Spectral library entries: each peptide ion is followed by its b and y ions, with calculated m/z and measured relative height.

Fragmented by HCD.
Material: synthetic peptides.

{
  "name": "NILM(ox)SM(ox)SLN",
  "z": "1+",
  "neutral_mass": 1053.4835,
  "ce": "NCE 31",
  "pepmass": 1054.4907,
  "peaks": [[133.061,9,"y1"],[228.134,84,"b2"],[246.145,7,"y2"],[333.177,12,"y3"],[341.218,100,"b3"],[480.212,11,"y4"],[488.254,56,"b4"],[567.244,17,"y5"],[575.286,21,"b5"],[722.321,9,"b6"],[809.353,18,"b7"],[827.364,6,"y7"]]
}

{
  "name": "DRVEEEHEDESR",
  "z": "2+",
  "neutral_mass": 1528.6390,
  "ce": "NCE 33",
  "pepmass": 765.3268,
  "peaks": [[175.119,12,"y1"],[262.151,45,"y2"],[391.194,51,"y3"],[500.246,7,"b4"],[506.221,12,"y4"],[707.813,100,"y11^2+"],[758.332,9,"b6"],[772.322,19,"y6"],[1024.433,8,"b8"],[1030.407,9,"y8"],[1139.460,30,"b9"],[1159.450,7,"y9"],[1258.518,9,"y10"],[1268.503,25,"b10"]]
}

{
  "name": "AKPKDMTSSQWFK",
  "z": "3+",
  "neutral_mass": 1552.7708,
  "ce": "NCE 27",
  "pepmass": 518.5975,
  "peaks": [[147.113,4,"y1"],[200.139,15,"b2"],[270.661,1,"b5^2+"],[294.181,3,"y2"],[304.663,1,"y4^2+"],[336.181,1,"b6^2+"],[348.179,1,"y5^2+"],[386.705,1,"b7^2+"],[391.695,1,"y6^2+"],[430.221,1,"b8^2+"],[442.219,1,"y7^2+"],[473.737,1,"b9^2+"],[480.261,3,"y3"],[507.739,1,"y8^2+"],[537.766,1,"b10^2+"],[540.314,1,"b5"],[608.319,2,"y4"],[629.300,6,"y10^2+"],[630.806,1,"b11^2+"],[677.827,100,"y11^2+"],[695.351,8,"y5"],[704.340,1,"b12^2+"],[741.874,1,"y12^2+"],[772.402,1,"b7"],[782.383,12,"y6"],[859.434,1,"b8"],[883.431,5,"y7"],[1014.471,2,"y8"],[1074.525,1,"b10"],[1129.498,8,"y9"],[1257.593,1,"y10"]]
}

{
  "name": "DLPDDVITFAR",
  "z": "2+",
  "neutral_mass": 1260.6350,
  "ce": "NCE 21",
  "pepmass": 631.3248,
  "peaks": [[175.119,1,"y1"],[229.118,5,"b2"],[246.156,1,"y2"],[326.171,1,"b3"],[393.224,1,"y3"],[494.272,4,"y4"],[517.269,100,"y9^2+"],[556.225,1,"b5"],[573.811,1,"y10^2+"],[607.356,5,"y5"],[655.293,2,"b6"],[706.425,1,"y6"],[768.377,1,"b7"],[821.452,2,"y7"],[869.425,1,"b8"],[936.479,2,"y8"],[1016.494,1,"b9"],[1033.531,13,"y9"]]
}

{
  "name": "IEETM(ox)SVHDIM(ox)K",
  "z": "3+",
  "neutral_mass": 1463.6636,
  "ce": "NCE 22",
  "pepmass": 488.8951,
  "peaks": [[147.113,2,"y1"],[243.134,32,"b2"],[294.148,1,"y2"],[330.163,1,"y5^2+"],[372.177,2,"b3"],[407.232,2,"y3"],[423.213,1,"y7^2+"],[472.213,1,"b8^2+"],[496.731,4,"y8^2+"],[522.259,2,"y4"],[529.727,1,"b9^2+"],[547.254,15,"y9^2+"],[611.776,100,"y10^2+"],[659.318,5,"y5"],[659.786,1,"b11^2+"],[676.297,77,"y11^2+"],[758.387,1,"y6"],[845.419,2,"y7"],[1058.446,1,"b9"]]
}

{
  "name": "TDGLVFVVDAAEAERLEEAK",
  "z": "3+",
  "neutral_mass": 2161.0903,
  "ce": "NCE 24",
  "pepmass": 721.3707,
  "peaks": [[147.113,4,"y1"],[217.082,12,"b2"],[218.150,4,"y2"],[274.103,22,"b3"],[347.193,1,"y3"],[387.187,21,"b4"],[486.256,13,"b5"],[573.293,1,"y10^2+"],[589.319,1,"y5"],[608.812,3,"y11^2+"],[633.324,3,"b6"],[666.326,6,"y12^2+"],[715.860,20,"y13^2+"],[732.393,2,"b7"],[745.420,4,"y6"],[765.394,32,"y14^2+"],[838.928,100,"y15^2+"],[888.462,64,"y16^2+"],[945.004,5,"y17^2+"],[945.500,6,"y8"],[946.488,1,"b9"],[973.515,26,"y18^2+"],[1031.029,5,"y19^2+"]]
}